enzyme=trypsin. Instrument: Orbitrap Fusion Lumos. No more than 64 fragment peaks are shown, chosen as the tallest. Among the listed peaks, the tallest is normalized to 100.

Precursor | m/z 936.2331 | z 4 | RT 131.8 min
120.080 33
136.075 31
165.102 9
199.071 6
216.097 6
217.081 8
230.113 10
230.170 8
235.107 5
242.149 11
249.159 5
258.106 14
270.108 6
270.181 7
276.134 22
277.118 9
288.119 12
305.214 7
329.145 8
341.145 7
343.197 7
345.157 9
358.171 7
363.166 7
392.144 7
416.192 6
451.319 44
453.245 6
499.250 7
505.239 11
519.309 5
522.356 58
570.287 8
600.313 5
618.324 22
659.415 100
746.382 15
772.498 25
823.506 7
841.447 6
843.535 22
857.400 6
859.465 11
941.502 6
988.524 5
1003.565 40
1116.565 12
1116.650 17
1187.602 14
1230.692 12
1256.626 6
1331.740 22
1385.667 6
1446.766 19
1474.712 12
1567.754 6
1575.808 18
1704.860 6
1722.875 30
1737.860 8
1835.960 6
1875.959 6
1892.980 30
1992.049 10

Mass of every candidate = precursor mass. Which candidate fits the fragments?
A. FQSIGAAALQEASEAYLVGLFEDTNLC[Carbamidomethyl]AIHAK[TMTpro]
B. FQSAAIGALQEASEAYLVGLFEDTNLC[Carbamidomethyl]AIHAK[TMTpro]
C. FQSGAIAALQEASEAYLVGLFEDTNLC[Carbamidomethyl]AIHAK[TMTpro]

Pick B, FQSAAIGALQEASEAYLVGLFEDTNLC[Carbamidomethyl]AIHAK[TMTpro].

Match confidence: secure
Fragment matches:
ion	m/z
imm F	120.080
imm Y	136.075
int SE-H2O	199.071
int QS	216.097
int SE	217.081
int SAA	230.113
int AY	235.107
int LQ	242.149
int QE	258.106
int EAS-H2O	270.108
int LVG	270.181
b2	276.134
int FE	277.118
int EAS	288.119
cleaved tag	305.214
int QEA	329.145
int SAAI	343.197
b3-H2O	345.157
int QSAA	358.171
b3	363.166
int FED	392.144
b4-H2O	416.192
y1	451.319
b5	505.239
y2	522.356
b6-H2O	600.313
b6	618.324
y3	659.415
b8	746.382
y4	772.498
b9-H2O	841.447
y5	843.535
b9	859.465
y6	1003.565
b11	1116.565
y7	1116.650
b12	1187.602
y8	1230.692
b13-H2O	1256.626
y9	1331.740
b14-H2O	1385.667
y10	1446.766
b15	1474.712
y11	1575.808
y12-H2O	1704.860
y12	1722.875
y13	1835.960
y14-NH3	1875.959
y14	1892.980
y15	1992.049